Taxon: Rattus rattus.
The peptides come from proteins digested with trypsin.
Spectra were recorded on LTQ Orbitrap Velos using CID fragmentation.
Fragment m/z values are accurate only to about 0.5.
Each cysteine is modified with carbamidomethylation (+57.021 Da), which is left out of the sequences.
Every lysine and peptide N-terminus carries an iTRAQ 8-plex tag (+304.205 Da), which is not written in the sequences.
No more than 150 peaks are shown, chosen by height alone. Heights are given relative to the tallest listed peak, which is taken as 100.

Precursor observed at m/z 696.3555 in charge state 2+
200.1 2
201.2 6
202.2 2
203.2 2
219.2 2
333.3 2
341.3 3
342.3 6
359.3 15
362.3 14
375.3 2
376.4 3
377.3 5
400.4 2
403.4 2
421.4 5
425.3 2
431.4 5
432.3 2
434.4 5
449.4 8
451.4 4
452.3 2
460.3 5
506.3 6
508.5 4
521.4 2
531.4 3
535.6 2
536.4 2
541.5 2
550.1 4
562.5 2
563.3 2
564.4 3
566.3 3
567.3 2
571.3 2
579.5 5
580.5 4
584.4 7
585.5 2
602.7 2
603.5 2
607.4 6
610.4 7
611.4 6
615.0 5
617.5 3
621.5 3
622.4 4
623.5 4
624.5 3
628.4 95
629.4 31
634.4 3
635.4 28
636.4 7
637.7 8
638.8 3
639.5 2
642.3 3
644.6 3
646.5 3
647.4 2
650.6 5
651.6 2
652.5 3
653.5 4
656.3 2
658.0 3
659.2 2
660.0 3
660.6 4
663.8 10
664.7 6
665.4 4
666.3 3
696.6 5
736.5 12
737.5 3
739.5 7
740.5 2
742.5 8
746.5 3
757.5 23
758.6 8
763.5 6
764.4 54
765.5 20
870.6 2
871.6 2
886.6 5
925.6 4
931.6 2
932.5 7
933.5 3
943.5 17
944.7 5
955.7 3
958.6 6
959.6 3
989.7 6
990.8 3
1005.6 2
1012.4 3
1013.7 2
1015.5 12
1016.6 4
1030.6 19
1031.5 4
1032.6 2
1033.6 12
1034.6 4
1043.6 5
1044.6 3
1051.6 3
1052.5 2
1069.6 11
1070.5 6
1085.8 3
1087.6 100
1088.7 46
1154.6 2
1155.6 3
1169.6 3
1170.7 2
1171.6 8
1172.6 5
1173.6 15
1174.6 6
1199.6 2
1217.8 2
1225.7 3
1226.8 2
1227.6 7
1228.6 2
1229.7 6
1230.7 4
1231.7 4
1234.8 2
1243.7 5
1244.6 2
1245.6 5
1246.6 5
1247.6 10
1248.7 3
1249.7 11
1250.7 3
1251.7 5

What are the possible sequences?
#1 GSGEEPATPSR	very high

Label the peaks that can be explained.
359.3 -> y3 | 460.3 -> y4 | 531.4 -> y5 | 628.4 -> y6 | 757.5 -> y7 | 943.5 -> y9 | 1030.6 -> y10 | 362.3 -> b1 | 449.4 -> b2 | 506.3 -> b3 | 635.4 -> b4 | 764.4 -> b5 | 932.5 -> b7 | 1033.6 -> b8 | 610.4 -> y6-H2O | 739.5 -> y7-H2O | 431.4 -> b2-H2O | 617.5 -> b4-H2O | 746.5 -> b5-H2O | 1015.5 -> b8-H2O | 1199.6 -> b10-H2O | 421.4 -> a2 | 607.4 -> a4 | 736.5 -> a5 | 432.3 -> b2-H2O iso1 | 629.4 -> y6 iso1 | 636.4 -> b4 iso1 | 758.6 -> y7 iso1 | 765.5 -> b5 iso1 | 933.5 -> b7 iso1 | 944.7 -> y9 iso1 | 1016.6 -> b8-H2O iso1 | 1031.5 -> y10 iso1 | 1034.6 -> b8 iso1

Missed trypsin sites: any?
Zero.

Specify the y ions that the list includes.
y3, y4, y5, y6, y7, y9 and y10.